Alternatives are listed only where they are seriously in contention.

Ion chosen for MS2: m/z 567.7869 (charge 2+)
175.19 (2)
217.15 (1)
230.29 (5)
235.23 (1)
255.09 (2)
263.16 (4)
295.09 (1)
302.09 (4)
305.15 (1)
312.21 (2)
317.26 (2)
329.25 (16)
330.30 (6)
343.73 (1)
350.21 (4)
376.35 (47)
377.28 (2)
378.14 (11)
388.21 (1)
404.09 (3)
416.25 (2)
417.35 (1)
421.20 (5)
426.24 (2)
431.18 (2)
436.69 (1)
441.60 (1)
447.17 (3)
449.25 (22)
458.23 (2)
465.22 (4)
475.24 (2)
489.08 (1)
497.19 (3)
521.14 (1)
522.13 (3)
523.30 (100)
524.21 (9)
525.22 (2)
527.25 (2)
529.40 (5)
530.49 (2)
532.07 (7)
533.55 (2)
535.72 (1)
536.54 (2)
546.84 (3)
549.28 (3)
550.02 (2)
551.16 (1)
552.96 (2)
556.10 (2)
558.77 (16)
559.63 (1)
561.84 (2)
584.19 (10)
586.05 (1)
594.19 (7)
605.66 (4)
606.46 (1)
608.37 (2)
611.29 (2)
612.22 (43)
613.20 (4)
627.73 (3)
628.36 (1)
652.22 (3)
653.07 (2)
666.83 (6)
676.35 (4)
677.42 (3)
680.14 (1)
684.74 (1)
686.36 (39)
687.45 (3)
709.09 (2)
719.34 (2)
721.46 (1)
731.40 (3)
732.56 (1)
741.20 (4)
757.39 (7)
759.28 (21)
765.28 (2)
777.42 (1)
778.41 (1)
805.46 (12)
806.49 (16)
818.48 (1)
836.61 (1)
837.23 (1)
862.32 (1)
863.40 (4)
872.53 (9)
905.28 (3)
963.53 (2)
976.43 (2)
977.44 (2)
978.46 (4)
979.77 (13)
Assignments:
* 376.35 = y1
* 523.30 = y2
* 686.36 = y3
* 757.39 = y4
* 872.53 = y5
* 263.16 = b2
* 378.14 = b3
* 449.25 = b4
* 612.22 = b5
* 759.28 = b6
* 431.18 = b4-H2O
* 594.19 = b5-H2O
* 741.20 = b6-H2O
* 350.21 = a3
* 421.20 = a4
* 584.19 = a5
* 558.77 = precursor-H2O^2+
* 377.28 = y1 isotope
* 524.21 = y2 isotope
* 613.20 = b5 isotope
* 687.45 = y3 isotope
Interpretation: FDDAYFK(tmt) [highly likely]
Modifications: a TMT 6/10/11-plex tag on K7; Calculated monoisotopic mass: 1133.5596 Da; Error: -0.3 ppm; Backbone bonds with an ion: 5 of 6; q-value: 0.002; From protein: 60S ribosomal protein L6-B (PAPYR_9642, A0ABQ8UDH0); Taxon: Paratrimastix pyriformis; Residues whose order the peaks leave open: F1-D2

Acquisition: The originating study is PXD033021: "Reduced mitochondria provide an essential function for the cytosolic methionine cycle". The sample comes from Paratrimastix pyriformis. The sample: material: cells; tmt channels: differential centrifugation subcellular fractions (LOPIT). The protease used was trypsin. Data were collected with CID fragmentation on Orbitrap Fusion. Fragment m/z values are accurate only to about 0.5.